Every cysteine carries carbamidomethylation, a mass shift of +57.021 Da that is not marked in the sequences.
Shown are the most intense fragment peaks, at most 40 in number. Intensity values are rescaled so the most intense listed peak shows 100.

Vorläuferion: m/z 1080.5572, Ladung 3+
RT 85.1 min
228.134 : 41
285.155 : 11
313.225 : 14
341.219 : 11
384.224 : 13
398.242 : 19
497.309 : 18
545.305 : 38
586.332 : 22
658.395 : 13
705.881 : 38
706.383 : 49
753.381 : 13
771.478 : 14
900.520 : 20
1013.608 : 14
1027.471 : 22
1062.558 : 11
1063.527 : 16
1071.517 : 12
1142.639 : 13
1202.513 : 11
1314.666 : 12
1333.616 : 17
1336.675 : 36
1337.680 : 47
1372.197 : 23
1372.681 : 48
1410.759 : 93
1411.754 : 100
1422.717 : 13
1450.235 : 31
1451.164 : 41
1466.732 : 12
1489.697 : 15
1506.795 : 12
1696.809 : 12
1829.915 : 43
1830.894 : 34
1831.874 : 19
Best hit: AGVIGVSEDVIRGDCSTLPGNELELIAQQAK
Confidence in the match: 90%
Modified residues: only the fixed ones; Backbone bonds with an ion: 11 of 30; Protein match: alkaline phosphatase (Esi_0002_0097, D7FQ12); Protein positions: 120-150; Organism: Ectocarpus siliculosus; Precursor neutral mass: 3238.650 Da; Residues the ladder does not order: A1-V3, S7-L18, P19-N21, A27-K31
Assignments:
m/z 228.134: b3
m/z 313.225: a4
m/z 341.219: b4
m/z 398.242: b5
m/z 497.309: b6
m/z 545.305: y5
m/z 658.395: y6
m/z 705.881: y13^2
m/z 706.383: y13^2 M+1
m/z 771.478: y7
m/z 900.520: y8
m/z 1013.608: y9
m/z 1142.639: y10
m/z 1372.197: y25^2
m/z 1410.759: y13
m/z 1411.754: y13 M+1
m/z 1450.235: y27^2
m/z 1506.795: y28^2
m/z 1829.915: b18

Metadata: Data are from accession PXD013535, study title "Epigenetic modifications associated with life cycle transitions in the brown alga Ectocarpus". The specimen is from Ectocarpus siliculosus. Enzyme: trypsin. Note that the data were acquired on Q Exactive HF-X with HCD fragmentation.